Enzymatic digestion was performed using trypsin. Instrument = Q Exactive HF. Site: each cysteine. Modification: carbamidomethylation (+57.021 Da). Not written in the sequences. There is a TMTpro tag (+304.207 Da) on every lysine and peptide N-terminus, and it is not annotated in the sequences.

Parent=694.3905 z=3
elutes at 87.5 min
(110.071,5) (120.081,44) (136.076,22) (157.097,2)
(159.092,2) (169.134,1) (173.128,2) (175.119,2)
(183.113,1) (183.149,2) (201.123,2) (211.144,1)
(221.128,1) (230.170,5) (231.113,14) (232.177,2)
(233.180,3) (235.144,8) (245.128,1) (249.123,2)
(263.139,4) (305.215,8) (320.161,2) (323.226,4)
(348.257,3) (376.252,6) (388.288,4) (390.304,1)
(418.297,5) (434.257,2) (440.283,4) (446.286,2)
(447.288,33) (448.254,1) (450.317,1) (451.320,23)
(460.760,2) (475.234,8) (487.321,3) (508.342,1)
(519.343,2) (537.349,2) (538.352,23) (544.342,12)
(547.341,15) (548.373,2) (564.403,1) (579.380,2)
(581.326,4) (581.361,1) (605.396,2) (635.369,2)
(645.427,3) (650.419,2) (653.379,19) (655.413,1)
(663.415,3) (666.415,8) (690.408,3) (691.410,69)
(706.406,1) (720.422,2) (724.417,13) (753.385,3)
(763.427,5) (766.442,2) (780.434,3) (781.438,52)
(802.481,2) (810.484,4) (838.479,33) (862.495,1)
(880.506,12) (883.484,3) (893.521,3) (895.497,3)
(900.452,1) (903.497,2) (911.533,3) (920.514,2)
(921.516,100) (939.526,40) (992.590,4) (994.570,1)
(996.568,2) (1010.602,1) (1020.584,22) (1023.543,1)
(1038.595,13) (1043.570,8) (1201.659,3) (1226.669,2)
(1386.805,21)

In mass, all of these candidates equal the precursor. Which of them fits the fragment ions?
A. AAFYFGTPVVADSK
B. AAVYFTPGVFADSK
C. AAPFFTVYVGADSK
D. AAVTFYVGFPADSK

Chosen: C (AAPFFTVYVGADSK).

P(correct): 99%
Annotation: F immonium 120.081, Y immonium 136.076, VG internal 157.097, TV-CO internal 173.128, TV-H2O internal 183.113, TV internal 201.123, FT-CO internal 221.128, FT-H2O internal 231.113, VY-CO internal 235.144, PF internal 245.128, FT internal 249.123, VY internal 263.139, whole tag 305.215, YVG internal 320.161, a(1) 348.257, b(1) 376.252, b(2) 447.288, y(1) 451.320, y(2) 538.352, b(3) 544.342, y(3)-H2O 635.369, y(3) 653.379, a(4) 663.415, b(4) 691.410, y(4)-H2O 706.406, y(4) 724.417, y(5)-H2O 763.427, y(5) 781.438, a(5) 810.484, b(5) 838.479, y(6)-H2O 862.495, y(6) 880.506, a(6) 911.533, b(6)-H2O 921.516, b(6) 939.526, a(7) 1010.602, b(7)-H2O 1020.584, b(7) 1038.595, y(7) 1043.570, b(8) 1201.659, y(9)-NH3 1226.669